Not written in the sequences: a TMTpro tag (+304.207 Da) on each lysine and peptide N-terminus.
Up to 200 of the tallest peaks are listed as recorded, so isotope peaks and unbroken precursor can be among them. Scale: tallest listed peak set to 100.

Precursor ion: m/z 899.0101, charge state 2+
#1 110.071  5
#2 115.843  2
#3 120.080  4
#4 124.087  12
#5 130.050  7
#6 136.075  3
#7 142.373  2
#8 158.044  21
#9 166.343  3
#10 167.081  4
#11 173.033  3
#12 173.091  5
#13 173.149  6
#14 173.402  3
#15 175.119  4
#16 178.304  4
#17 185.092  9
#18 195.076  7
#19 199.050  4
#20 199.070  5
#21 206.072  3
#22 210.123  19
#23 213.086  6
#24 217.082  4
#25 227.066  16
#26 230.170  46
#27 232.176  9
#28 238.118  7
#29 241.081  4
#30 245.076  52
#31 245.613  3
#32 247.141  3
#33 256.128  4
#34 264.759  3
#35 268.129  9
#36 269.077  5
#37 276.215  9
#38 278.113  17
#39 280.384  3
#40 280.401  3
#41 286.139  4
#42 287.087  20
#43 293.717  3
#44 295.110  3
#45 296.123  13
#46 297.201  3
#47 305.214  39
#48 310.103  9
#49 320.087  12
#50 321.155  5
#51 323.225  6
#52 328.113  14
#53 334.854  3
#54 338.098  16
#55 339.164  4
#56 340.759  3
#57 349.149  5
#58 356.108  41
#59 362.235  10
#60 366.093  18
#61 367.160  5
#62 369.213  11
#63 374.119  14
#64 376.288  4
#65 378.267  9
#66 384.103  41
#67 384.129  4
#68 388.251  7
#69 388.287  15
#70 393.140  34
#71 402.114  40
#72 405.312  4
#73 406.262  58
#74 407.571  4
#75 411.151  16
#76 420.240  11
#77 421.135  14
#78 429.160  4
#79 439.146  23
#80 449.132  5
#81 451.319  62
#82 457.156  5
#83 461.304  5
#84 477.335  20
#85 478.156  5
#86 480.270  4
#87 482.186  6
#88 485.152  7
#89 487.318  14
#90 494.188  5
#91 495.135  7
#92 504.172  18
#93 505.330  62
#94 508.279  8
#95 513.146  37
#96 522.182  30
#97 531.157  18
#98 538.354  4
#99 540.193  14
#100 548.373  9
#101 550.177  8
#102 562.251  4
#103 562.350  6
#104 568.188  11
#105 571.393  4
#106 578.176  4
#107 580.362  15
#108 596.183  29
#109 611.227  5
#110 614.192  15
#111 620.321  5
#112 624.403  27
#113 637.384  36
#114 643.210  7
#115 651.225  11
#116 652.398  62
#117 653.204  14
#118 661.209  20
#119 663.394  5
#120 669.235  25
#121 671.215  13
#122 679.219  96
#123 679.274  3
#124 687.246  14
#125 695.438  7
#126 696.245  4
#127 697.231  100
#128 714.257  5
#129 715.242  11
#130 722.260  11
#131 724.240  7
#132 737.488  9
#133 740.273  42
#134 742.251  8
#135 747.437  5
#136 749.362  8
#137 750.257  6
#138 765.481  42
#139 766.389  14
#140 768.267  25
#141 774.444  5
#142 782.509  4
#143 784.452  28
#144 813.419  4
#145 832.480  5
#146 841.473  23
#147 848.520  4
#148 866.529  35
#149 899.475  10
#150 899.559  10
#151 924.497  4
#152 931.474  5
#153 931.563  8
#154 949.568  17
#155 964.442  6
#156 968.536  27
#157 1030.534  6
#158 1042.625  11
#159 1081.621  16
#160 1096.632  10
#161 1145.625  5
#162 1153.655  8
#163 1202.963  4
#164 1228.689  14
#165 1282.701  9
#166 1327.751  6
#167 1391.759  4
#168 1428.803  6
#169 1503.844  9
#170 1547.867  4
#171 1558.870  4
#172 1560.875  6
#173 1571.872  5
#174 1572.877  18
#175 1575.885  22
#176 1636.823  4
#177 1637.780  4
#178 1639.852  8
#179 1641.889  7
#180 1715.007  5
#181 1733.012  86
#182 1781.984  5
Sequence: TVFLTM[+15.9949]FGEK (99%)
Molecular formula: C71[13C]14H135N13[15N]4O22S | Monoisotopic mass: 1796.0039 Da | Mass error: +0.9 ppm | Explained intensity: 26% | Bond coverage: 9 of 9 | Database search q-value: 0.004 | Observed mass: 1796.006 Da | Peptide ends: one end was not made by the enzyme | Residues whose order the peaks leave open: none
Fragment assignments: imm F (120.080); cleaved tag (305.214); a1 (378.267); b1 (406.262); y1 (451.319); a2 (477.335); b2-H2O (487.318); b2 (505.330); y2-H2O (562.350); y2 (580.362); a3 (624.403); y3 (637.384); b3 (652.398); a4 (737.488); b4 (765.481); y4 (784.452); b5-H2O (848.520); b5 (866.529); b6-CH4SO (949.568); y6-CH4SO (968.536); y7-CH4SO (1081.621); b7-CH4SO (1096.632); y7 (1145.625); b8-CH4SO (1153.655); y8-CH4SO (1228.689); b9-CH4SO (1282.701); y9-CH4SO (1327.751); y9 (1391.759)

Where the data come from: The origin of the sample is Mus musculus. Sample conditions: strain: C57BL/6J; genotype: wild type; mixed in run: ages 6, 15, 24 and 30 months. Protease for the digest: trypsin. The instrument used was Orbitrap Fusion Lumos.